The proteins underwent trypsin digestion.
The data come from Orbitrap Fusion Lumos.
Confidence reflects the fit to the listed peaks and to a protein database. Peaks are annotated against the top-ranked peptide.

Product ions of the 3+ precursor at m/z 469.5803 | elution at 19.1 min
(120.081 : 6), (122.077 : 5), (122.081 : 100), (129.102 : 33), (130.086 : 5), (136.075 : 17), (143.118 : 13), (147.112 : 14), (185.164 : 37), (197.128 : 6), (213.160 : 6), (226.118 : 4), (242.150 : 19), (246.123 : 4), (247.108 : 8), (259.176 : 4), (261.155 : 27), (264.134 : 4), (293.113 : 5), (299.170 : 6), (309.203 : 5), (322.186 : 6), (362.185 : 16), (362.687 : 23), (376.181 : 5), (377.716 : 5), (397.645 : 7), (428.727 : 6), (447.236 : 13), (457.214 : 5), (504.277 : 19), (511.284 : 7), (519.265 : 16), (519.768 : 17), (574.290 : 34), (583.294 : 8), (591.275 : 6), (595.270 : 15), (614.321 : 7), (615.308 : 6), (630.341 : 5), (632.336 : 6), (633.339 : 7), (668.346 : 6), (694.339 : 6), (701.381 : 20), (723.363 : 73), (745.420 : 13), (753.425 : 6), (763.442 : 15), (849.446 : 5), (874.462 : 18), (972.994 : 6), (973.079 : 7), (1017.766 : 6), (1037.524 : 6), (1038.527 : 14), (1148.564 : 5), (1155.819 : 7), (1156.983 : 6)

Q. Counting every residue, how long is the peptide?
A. The peptide is 12 residues long.

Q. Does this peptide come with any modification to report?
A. No modifications to list.

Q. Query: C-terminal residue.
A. K = lysine.

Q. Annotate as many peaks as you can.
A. y_1 +K (147.11); y_2 +N (261.16); y_3 +D (376.18); y_4 +K (504.28); y_5 +Q (632.34); y_6 +L (745.42); y_7 +E (874.46); y_8 +Y (1037.52); y_8^2 (519.27); y_9^2 +Q (583.29); y_11^2 +GL (668.35); b_3 +AGL (242.15); y_1-18 (129.10); y_1-17 (130.09); y_5-18 (614.32); y_5-17 (615.31); y_7-18^2 (428.73); y_9-17 (1148.56); y_9-18^2 (574.29); internal GLQ (299.17); Y immonium (136.08); y_8^2 isotope (519.77)

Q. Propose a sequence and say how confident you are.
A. AGLQYELQKDNK (99%)

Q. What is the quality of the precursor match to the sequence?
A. By calculation the m/z is 469.5807, which means an error of -0.8 ppm.

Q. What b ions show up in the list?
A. b3.

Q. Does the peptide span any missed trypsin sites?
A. The missed-cleavage count is 1, with no cut after K9.